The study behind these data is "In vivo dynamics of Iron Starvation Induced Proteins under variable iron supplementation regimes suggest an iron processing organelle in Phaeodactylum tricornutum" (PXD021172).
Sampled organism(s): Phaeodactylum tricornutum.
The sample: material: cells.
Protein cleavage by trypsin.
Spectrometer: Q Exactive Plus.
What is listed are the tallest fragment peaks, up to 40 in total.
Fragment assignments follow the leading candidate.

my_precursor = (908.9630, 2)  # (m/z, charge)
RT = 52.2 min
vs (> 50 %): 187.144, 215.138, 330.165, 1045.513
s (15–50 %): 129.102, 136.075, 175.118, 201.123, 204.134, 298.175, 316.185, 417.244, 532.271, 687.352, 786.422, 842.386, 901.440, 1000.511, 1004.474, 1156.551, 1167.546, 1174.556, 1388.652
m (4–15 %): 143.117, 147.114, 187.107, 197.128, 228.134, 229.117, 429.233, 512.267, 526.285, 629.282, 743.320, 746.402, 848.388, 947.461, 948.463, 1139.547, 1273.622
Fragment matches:
187.107: y1-NH3
187.144: a2
197.128: b2-H2O
201.123: internal LD-CO
204.134: y1
215.138: b2
229.117: internal LD
298.175: b3-H2O
316.185: b3
330.165: internal TLD
417.244: y3
429.233: internal TLDV
526.285: b5-H2O
532.271: y4
746.402: y6
948.463: y8
1045.513: y9
1156.551: y10-H2O
1174.556: y10
1273.622: y11
1388.652: y12
Call: TITLDVEPSDTIDNVK(cam)
Conf.: 50%
Also possible: TITLDVEPSDTID(cam)NVK [10%]
The fragments leave the site open.